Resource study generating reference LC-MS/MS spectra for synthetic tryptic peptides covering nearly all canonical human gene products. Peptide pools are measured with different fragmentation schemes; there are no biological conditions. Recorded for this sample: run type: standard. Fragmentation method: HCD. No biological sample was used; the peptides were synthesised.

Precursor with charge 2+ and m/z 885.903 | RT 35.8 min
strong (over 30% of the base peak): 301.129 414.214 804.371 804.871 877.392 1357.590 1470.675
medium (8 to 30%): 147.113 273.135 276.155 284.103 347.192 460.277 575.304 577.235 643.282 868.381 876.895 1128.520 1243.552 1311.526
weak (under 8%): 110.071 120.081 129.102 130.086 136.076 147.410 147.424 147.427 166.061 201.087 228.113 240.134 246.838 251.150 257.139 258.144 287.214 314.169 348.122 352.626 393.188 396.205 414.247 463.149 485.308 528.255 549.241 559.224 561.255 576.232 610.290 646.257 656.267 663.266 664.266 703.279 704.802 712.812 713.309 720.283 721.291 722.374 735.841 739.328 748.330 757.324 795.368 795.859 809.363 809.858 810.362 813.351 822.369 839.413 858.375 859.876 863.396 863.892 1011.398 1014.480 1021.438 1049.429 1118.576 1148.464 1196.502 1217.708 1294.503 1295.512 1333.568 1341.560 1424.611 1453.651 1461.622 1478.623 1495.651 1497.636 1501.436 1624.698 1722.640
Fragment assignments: b2 301.129; y12 1470.675; b3 414.214; p-NH3 2+ 877.392; y11 1357.590; y13 2+ 13C 804.871; y13 2+ 804.371; y4 460.277; p-H2O 2+ 876.895; y3 347.192; b10 1311.526; y2 276.155; a2 273.135; y9 1128.520; y10 1243.552; y1 147.113; b5 643.282; y5 575.304; b13 1624.698; b4 528.255; b11 1424.611; b12 1495.651; y6 722.374; b8 1049.429; y2-H2O 258.144; b9 1196.502; b10 2+ 656.267; y13-NH3 2+ 795.859; y1-H2O 129.102; b6 757.324; internal-HL 251.150; y8 1014.480; imm. H 110.071; y1-NH3 130.086; y12-NH3 1453.651; b11 2+ 13C 713.309; imm. Y 136.076; y12 2+ 735.841; b10-NH3 13C 1295.512; b12 2+ 748.330; internal-LAE 314.169; b11 2+ 712.812; y13-H2O 2+ 795.368; imm. F 120.081; b3-H2O 396.205; internal-AE 201.087; b10-NH3 1294.503; a8 1021.438; b12-NH3 1478.623
Plausible peptides:
1. YHLNDNEYFDLAEK (prob. 99%)
Modifications: none
Formula: C80H111N19O27
Monoisotopic mass: 1769.7897 Da
Share of listed intensity explained: 79%
Bonds covered: 12 of 13
Order not shown by the fragments: E7-Y8